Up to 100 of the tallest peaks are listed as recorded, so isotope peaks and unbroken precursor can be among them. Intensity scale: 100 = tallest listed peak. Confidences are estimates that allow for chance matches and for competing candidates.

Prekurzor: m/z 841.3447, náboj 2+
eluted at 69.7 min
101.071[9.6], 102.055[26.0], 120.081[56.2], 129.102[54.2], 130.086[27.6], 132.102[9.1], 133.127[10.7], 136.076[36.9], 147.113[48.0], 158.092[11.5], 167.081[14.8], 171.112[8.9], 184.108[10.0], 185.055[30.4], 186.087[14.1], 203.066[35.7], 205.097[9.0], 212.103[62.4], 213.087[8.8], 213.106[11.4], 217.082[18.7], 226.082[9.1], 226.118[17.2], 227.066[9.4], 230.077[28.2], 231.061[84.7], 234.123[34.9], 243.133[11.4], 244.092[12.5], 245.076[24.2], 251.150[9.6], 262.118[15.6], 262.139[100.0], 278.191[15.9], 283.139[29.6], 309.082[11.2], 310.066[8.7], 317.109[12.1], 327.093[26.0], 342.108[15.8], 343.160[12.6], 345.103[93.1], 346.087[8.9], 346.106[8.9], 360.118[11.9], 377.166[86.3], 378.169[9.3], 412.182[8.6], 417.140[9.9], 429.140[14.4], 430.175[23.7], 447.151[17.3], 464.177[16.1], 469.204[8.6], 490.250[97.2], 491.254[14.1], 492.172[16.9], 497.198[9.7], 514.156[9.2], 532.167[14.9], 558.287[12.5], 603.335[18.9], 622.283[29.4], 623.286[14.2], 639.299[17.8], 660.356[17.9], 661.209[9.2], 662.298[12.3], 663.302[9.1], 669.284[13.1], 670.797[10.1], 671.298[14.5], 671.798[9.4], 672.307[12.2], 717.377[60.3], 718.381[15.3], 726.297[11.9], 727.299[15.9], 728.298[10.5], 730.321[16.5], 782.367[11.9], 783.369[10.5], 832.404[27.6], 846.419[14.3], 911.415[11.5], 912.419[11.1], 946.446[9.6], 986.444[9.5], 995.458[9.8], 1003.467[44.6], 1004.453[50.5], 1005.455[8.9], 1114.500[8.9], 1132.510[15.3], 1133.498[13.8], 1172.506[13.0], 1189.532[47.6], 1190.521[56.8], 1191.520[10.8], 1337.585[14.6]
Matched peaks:
* 147.113 = y1
* 262.139 = y2
* 377.166 = y3
* 490.250 = y4
* 603.335 = y5
* 660.356 = y6
* 717.377 = y7
* 832.404 = y8
* 1004.453 = y10
* 1133.498 = y11
* 1190.521 = y12
* 1337.585 = y13
* 231.061 = b2
* 345.103 = b3
* 492.172 = b4
* 129.102 = y1-H2O
* 130.086 = y1-NH3
* 986.444 = y10-H2O
* 1172.506 = y12-H2O
* 327.093 = b3-H2O
* 532.167 = b5-NH3
* 661.209 = b6-NH3
* 203.066 = a2
* 317.109 = a3
* 464.177 = a4
* 171.112 = internal GI
* 205.097 = internal FG
* 226.082 = internal GEG-H2O
* 230.077 = internal DN
* 234.123 = internal NF-CO
* 244.092 = internal GEG
* 262.118 = internal NF
* 343.160 = internal DGGI
* 102.055 = E immonium
* 120.081 = F immonium
* 346.106 = b3 isotope
* 378.169 = y3 isotope
* 491.254 = y4 isotope
* 718.381 = y7 isotope
* 1005.455 = y10 isotope
* 1191.520 = y12 isotope
Peptide call: DDNFGEGN[+0.9840]DGGILDDK, probability 85%; else DDNFGEGNDGGILDDK isolated at M+1, probability 10%
Molecular formula: C68H100N18O32 | Calculated mass: 1680.6751 Da | Observed mass: 1680.675 Da | Stretches of unproven order: G7-N8

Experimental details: The sample material stems from Homo sapiens. Recorded for this sample: material: T lymphocyte nuclei; extract: TiO2 phosphopeptide enrichment; silac mix: resting vs IL-2 stimulated 5 min. The proteins were cleaved with trypsin. How were the ions fragmented? By HCD.